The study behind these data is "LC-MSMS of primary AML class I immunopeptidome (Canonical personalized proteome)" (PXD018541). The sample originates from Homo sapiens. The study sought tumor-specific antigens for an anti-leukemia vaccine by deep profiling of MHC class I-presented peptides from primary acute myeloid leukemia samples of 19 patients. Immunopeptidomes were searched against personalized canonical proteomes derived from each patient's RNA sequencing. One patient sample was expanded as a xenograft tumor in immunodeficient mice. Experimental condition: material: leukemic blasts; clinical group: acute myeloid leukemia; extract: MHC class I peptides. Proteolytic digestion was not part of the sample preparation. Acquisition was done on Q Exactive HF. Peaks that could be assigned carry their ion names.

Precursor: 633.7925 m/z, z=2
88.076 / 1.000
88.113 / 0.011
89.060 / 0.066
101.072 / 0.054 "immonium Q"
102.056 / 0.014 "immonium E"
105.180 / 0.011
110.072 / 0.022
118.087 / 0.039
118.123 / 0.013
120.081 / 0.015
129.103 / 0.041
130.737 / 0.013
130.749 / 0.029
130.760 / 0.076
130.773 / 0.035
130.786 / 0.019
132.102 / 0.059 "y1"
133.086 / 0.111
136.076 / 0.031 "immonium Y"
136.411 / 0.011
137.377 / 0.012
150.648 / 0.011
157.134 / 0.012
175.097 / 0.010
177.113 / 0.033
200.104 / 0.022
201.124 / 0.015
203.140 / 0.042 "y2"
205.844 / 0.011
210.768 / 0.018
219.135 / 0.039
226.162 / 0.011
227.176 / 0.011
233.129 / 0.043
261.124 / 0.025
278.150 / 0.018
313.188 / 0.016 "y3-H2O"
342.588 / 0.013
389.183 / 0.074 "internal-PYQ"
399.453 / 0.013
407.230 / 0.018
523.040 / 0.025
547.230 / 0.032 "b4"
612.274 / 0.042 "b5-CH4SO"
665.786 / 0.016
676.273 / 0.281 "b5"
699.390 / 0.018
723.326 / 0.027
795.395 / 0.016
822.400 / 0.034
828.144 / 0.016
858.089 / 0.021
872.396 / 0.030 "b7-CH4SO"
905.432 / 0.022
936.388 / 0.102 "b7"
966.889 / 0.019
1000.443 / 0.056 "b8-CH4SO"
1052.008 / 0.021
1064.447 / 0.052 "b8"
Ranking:
1. RM[+15.9949]QDEPYQAL 99%
Precursor mass error: -0.5 ppm | Explained intensity: 30% | Bond coverage: 5 of 9 | Source protein: Exocyst complex component 3-like protein 2 (EXOC3L2, Q2M3D2) | Organism: Homo sapiens | Observed mass: 1265.570 Da | Residues whose order the peaks leave open: R1-D4, P6-Y7